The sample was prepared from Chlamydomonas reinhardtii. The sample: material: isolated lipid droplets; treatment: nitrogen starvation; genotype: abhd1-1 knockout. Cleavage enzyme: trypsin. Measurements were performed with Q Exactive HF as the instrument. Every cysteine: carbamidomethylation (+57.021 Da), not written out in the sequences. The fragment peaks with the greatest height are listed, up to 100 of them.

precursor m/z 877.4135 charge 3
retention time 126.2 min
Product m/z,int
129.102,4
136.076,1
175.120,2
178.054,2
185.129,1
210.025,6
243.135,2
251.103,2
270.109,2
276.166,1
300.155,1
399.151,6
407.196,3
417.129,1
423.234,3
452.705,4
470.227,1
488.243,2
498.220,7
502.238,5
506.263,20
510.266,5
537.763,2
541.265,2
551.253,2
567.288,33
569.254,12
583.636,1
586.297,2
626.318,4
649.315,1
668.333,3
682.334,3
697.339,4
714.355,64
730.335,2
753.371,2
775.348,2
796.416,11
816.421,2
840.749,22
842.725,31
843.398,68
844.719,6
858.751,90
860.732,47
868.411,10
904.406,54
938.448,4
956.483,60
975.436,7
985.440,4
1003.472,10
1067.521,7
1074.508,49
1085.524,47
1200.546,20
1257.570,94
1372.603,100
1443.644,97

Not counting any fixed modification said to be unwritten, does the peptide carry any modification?
Negative.

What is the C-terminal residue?
Arginine, written R.

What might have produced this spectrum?
- DYKVPGDEVALADGDELEFGSFTR | firm, 99%

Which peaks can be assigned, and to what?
{"y12": 1372.60, "y13": 1443.64, "y11": 1257.57, "y7": 843.40, "y6": 714.36, "y8": 956.48, "b8": 904.41, "b10": 1074.51, "y9": 1085.52, "y5": 567.29, "b4": 506.26, "y10": 1200.55, "internal PGDEVA": 569.25, "b9": 1003.47, "internal PGDEV": 498.22, "y9-H2O": 1067.52, "internal PGDE": 399.15, "b9^2": 502.24, "y4": 510.27, "b8^2": 452.71, "y3": 423.23, "b3": 407.20, "y1": 175.12, "internal PGD": 270.11, "b10^2": 537.76, "a2": 251.10, "internal EL": 243.14, "y8-NH3^2": 470.23, "internal AL": 185.13, "y2": 276.17, "internal EVA": 300.16, "Imm-Y": 136.08}

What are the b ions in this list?
b3, b4, b8, b9 and b10.

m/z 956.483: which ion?
What appears at m/z 956.483 is y8, namely the last 8 residues (LEFGSFTR), charge 1+.

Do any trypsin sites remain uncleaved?
1 missed, following K3.